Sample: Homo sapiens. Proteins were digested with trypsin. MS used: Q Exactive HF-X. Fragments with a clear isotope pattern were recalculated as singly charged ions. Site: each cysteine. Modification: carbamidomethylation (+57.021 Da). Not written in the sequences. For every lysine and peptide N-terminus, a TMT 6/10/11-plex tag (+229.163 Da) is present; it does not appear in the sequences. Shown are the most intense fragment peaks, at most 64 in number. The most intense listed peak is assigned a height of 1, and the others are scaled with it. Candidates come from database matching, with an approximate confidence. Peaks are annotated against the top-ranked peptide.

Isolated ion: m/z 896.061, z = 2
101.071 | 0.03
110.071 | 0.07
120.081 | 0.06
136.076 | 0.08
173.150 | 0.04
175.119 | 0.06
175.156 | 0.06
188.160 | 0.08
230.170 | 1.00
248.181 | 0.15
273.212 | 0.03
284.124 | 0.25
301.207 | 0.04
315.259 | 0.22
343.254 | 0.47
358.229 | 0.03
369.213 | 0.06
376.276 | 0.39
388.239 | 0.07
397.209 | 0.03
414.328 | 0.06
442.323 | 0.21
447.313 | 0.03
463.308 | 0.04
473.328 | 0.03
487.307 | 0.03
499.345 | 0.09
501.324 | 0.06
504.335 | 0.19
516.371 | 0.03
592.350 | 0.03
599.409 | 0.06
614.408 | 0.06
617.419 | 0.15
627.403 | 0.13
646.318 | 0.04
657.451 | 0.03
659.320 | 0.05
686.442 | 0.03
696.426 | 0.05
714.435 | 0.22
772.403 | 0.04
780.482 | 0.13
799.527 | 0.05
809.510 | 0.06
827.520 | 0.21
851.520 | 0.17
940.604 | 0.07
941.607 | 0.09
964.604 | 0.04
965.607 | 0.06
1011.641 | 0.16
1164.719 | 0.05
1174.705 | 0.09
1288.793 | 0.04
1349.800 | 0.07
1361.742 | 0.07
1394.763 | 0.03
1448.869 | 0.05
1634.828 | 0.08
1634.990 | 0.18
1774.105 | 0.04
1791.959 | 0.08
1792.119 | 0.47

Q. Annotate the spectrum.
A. 376.276 = y1+ +K, 504.335 = y2+ +Q, 617.419 = y3+ +L, 780.482 = y4+ +Y, 851.520 = y5+ +A, 964.604 = y6+ +I, 1164.719 = y8+ +SI, 1349.800 = y10+ +GQ, 1448.869 = y11+ +V, 343.254 = b1+ +L, 442.323 = b2+ +V, 499.345 = b3+ +G, 627.403 = b4+ +Q, 714.435 = b5+ +S, 827.520 = b6+ +I, 940.604 = b7+ +I, 1011.641 = b8+ +A, 1174.705 = b9+ +Y, 487.307 = y2-NH3+, 599.409 = y3-H2O+, 696.426 = b5-H2O+, 809.510 = b6-H2O+, 315.259 = a1+, 414.328 = a2+, 686.442 = a5+, 799.527 = a6+, 101.071 = Imm-Q, 136.076 = Imm-Y, 230.170 = cleaved tag, 941.607 = b7+ isotope

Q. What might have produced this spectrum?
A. LVGQSIIAYLQK
Estimated probability: 99%